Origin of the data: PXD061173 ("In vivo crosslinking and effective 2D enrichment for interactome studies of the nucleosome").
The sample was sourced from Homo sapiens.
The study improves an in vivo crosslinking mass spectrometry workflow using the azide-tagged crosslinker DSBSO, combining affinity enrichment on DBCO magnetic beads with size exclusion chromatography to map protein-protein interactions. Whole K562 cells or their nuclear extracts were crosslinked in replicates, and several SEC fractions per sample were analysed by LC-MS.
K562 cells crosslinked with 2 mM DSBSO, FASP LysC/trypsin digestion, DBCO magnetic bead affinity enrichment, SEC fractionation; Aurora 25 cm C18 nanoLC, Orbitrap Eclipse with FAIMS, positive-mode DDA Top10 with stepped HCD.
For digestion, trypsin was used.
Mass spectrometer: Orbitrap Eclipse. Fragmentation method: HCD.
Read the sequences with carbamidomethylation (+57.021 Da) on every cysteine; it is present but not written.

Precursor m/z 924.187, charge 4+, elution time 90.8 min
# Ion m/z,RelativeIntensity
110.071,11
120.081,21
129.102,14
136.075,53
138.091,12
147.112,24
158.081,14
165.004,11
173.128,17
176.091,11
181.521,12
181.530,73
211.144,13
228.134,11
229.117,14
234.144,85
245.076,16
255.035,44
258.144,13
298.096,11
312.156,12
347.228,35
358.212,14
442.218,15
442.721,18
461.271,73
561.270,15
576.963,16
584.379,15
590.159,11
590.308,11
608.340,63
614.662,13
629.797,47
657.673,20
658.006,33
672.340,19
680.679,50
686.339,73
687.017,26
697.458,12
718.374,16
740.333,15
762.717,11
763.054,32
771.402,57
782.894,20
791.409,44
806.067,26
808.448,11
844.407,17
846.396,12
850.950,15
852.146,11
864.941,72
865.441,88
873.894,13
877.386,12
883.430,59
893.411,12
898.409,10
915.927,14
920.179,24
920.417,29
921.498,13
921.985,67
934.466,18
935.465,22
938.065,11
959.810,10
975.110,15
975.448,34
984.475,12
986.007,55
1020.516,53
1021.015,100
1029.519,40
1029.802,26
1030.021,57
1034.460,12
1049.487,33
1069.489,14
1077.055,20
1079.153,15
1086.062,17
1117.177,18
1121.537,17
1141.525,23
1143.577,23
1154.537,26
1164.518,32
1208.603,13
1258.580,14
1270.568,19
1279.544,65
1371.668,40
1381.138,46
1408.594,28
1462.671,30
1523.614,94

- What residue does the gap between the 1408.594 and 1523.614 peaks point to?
  The separation is 115.020, consistent with aspartate (D) at residue mass 115.027.

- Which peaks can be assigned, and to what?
  y1 (147.11) | y2 (234.14) | y3 (347.23) | y4 (461.27) | y5 (608.34) | y6 (771.40) | y7 (934.47) | y8 (1049.49) | y9 (1164.52) | y10 (1279.54) | y11 (1408.59) | y12 (1523.61) | b2 (298.10) | b7 (846.40) | b9 (1121.54) | b9(2+) (561.27) | b10 (1258.58) | b10(2+) (629.80) | b11 (1371.67) | b11(2+) (686.34) | b13(2+) (791.41) | b14(2+) (864.94) | b14(3+) (576.96) | b15(3+) (614.66) | b16(2+) (986.01) | b16(3+) (657.67) | b17(2+) (1029.52) | b18(2+) (1086.06) | b19(2+) (1143.58) | b19(3+) (762.72) | b24(3+) (975.11) | y1-H2O (129.10) | b13-NH3(2+) (782.89) | b17-H2O(2+) (1020.52) | b17-NH3(2+) (1021.02) | b18-H2O(2+) (1077.06) | internal IP (211.14) | internal NL (228.13) | internal ID (229.12) | internal DE (245.08) | internal PLF (358.21) | immonium H (110.07) | immonium F (120.08) | immonium Y (136.08) | b16(3+) iso1 (658.01) | b14(2+) iso1 (865.44) | b24(3+) iso1 (975.45) | b17(2+) iso1 (1030.02)

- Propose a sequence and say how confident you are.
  {"HCQHAIVFQHIPLFLESIDEDDDYYFNLSK": 0.99}